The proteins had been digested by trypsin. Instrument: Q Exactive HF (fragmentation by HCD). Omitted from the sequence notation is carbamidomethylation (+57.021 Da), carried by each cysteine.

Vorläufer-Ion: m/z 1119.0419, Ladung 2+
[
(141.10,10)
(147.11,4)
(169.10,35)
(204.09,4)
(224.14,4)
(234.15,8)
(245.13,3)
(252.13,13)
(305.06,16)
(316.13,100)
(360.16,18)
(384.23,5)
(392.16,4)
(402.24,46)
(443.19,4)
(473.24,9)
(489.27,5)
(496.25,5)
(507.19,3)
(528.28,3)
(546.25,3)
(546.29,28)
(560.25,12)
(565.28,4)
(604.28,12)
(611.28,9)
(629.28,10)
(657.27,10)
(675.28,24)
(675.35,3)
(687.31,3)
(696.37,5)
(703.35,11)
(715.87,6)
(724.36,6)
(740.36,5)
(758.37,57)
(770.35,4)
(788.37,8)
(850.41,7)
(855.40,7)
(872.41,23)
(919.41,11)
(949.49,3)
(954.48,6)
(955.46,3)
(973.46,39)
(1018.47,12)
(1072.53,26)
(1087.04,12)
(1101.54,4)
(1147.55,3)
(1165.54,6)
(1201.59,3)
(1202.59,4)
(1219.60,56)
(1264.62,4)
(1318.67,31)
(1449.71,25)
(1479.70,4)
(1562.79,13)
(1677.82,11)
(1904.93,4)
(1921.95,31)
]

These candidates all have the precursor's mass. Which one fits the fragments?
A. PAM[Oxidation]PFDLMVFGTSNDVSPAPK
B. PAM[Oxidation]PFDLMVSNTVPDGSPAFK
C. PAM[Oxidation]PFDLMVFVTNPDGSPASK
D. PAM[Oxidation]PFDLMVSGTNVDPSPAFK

It is C, PAM[Oxidation]PFDLMVFVTNPDGSPASK.

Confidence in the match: firm, 99%
Ion assignments: 141.10 -> a2, 147.11 -> y1, 169.10 -> b2, 234.15 -> y2, 245.13 -> internal-PF, 252.13 -> b3-64, 316.13 -> b3, 360.16 -> internal-PFD, 384.23 -> y4-18, 392.16 -> internal-M[Oxidation]PF, 402.24 -> y4, 473.24 -> internal-PFDL, 489.27 -> y5, 496.25 -> b5-64, 507.19 -> internal-M[Oxidation]PFD, 528.28 -> y6-18, 546.29 -> y6, 560.25 -> b5, 604.28 -> internal-PFDLM, 611.28 -> b6-64, 657.27 -> b6-18, 675.28 -> b6, 703.35 -> internal-PFDLMV, 724.36 -> b7-64, 740.36 -> y8-18, 758.37 -> y8, 770.35 -> b7-18, 788.37 -> b7, 855.40 -> b8-64, 872.41 -> y9, 919.41 -> b8, 954.48 -> b9-64, 973.46 -> y10, 1018.47 -> b9, 1072.53 -> y11, 1087.04 -> p-64^2, 1101.54 -> b10-64, 1165.54 -> b10, 1201.59 -> y12-18, 1202.59 -> y12-18 iso1, 1219.60 -> y12, 1264.62 -> b11, 1318.67 -> y13, 1449.71 -> y14, 1479.70 -> b13, 1562.79 -> y15, 1677.82 -> y16, 1904.93 -> y18-17, 1921.95 -> y18